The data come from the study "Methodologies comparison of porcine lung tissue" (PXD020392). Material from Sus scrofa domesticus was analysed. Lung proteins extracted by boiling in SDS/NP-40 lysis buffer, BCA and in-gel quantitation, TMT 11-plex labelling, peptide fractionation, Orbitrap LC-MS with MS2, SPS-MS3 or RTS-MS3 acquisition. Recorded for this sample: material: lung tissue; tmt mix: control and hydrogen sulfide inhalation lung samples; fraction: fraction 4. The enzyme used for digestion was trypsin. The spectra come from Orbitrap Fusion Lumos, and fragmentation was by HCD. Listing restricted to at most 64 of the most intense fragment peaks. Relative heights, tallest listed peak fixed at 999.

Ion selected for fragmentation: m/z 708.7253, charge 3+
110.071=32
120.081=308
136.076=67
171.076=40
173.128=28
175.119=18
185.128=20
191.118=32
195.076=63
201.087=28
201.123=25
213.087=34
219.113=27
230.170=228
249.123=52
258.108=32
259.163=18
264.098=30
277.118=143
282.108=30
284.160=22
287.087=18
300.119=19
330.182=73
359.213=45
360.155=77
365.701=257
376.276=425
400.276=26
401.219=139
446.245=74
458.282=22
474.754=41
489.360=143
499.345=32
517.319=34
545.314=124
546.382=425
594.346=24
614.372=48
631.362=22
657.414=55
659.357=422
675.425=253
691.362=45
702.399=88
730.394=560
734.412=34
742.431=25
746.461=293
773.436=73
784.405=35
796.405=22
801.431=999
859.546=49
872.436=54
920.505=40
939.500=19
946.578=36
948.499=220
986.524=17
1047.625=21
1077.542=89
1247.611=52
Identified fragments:
ion	m/z
y1	376.276
y2	489.360
y3	546.382
y4	675.425
y5	746.461
y6	859.546
y7	946.578
y8	1047.625
b1	359.213
b2	446.245
b3	545.314
b4	659.357
b5	730.394
b6	801.431
b7	948.499
b8	1077.542
y4-H2O	657.414
b6-NH3	784.405
b10-H2O	1247.611
a3	517.319
a4	631.362
a5	702.399
a6	773.436
a7	920.505
int SL-CO	173.128
int LA	185.128
int AF-CO	191.118
int AE	201.087
int SL	201.123
int AF	219.113
int FE-CO	249.123
int AEG	258.108
int FE	277.118
immonium F	120.081
tag ion	230.170
Best candidate: [+229.1629]-ESVNAAFETSLAEGLK[+229.1629]
Match probability: 99%
Error: +1.2 ppm; Matched intensity: 80%; Measured neutral mass: 2123.154 Da